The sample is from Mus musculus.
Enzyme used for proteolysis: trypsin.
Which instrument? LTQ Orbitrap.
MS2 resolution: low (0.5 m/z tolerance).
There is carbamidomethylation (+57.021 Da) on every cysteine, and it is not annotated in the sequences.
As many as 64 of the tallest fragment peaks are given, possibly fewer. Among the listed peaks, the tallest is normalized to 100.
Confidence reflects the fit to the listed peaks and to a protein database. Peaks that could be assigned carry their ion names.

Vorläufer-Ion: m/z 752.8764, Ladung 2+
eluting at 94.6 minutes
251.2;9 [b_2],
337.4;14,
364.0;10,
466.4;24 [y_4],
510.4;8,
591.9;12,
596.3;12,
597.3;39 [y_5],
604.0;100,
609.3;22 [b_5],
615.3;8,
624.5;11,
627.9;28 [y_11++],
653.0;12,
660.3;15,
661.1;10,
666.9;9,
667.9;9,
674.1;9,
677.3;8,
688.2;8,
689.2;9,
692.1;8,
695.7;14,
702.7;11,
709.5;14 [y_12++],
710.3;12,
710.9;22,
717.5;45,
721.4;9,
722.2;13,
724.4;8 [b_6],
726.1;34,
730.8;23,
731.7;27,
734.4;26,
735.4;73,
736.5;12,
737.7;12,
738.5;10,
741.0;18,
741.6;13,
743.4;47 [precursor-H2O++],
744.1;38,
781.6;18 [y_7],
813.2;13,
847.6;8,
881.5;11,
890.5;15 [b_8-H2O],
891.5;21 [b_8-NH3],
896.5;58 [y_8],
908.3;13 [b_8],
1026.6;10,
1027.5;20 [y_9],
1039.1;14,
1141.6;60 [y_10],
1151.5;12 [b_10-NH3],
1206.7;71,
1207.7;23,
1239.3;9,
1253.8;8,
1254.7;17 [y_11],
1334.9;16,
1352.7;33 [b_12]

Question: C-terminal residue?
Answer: Lysine, symbol K.

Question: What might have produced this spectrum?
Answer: SYLNMDAIMEAIK(+6)
Est. probability: 99%
Not ruled out: none in contention